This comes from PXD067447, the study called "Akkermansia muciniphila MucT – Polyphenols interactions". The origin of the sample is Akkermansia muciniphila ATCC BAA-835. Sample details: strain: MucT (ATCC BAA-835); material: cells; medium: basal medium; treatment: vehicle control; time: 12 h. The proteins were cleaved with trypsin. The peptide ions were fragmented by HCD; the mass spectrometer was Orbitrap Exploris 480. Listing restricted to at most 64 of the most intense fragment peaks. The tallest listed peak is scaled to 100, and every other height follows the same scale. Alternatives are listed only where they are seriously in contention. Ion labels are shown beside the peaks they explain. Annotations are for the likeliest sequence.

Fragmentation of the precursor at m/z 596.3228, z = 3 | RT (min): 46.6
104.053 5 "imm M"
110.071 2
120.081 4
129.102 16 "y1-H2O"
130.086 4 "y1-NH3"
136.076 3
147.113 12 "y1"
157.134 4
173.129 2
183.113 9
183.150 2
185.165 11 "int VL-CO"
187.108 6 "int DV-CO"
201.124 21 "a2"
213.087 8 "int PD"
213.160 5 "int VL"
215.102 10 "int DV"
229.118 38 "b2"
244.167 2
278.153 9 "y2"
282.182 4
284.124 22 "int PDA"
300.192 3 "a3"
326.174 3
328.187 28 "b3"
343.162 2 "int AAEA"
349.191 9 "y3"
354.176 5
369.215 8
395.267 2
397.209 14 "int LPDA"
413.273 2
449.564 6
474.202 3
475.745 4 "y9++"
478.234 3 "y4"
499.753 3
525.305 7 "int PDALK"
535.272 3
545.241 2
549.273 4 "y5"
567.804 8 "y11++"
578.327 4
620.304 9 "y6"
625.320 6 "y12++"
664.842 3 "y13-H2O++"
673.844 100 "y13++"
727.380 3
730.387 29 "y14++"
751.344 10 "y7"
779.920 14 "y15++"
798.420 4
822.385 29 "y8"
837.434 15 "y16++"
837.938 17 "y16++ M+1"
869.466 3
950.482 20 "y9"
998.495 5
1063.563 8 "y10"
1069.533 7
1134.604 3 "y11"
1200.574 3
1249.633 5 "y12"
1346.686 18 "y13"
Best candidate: LDVLPDALKAMAAEAMK
Confidence: confident
Could also be: none found
Modifications: none
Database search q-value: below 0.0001
Source protein: ATP-dependent Clp protease ATP-binding subunit ClpX (clpX, B2UQZ1)
Order not shown by the fragments: none